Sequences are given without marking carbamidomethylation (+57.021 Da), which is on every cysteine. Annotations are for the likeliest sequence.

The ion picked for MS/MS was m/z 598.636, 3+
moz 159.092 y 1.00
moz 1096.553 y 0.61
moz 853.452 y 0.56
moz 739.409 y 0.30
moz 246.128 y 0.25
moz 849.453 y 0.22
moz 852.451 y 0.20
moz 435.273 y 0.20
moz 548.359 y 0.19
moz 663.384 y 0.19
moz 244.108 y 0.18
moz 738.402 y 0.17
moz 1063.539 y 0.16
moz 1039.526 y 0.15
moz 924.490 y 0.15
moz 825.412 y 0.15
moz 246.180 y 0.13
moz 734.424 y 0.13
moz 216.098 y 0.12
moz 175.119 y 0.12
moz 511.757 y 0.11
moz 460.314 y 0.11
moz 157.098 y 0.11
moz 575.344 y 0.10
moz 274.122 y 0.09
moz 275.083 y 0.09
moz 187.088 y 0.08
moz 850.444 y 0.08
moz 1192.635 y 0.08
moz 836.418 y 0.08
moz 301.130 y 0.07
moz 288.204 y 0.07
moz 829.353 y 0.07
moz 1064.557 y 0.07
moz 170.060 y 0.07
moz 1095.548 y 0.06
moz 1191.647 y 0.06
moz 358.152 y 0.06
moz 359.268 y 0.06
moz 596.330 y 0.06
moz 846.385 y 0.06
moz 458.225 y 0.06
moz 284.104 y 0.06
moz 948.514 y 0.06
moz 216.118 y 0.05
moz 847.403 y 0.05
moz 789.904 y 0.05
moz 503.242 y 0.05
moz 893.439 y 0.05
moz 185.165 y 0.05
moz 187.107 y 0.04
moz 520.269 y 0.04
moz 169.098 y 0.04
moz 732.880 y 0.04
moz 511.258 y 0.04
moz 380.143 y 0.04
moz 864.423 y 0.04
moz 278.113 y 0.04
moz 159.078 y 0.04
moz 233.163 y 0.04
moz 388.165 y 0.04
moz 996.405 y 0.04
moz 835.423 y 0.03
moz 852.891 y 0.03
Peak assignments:
m/z 175.12: y1
m/z 216.10: b2
m/z 288.20: y2
m/z 388.17: internal NCI
m/z 435.27: y3
m/z 458.23: internal KDVD
m/z 548.36: y4
m/z 596.33: y10++
m/z 663.38: y5
m/z 732.88: y12++
m/z 734.42: y6
m/z 789.90: y13++
m/z 829.35: b7-NH3
m/z 846.39: b7
m/z 849.45: y7
m/z 948.51: y8
m/z 1063.54: y9
m/z 1191.65: y10
Leading candidate: TNNCIKDVDADLFIR (99%)
Mods: only the fixed ones
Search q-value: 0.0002
Precursor neutral mass: 1792.886 Da

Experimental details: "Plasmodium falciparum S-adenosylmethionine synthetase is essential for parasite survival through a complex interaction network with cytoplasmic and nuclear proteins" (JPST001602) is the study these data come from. Sample conditions: organism: Plasmodium falciparum; strain: NF54; extract: streptavidin pull-down of biotinylated proteins; method: nanoLC-MS/MS Orbitrap Exploris 480 DDA positive mode. Peptides were produced with trypsin as the protease. Precursors were fragmented using HCD.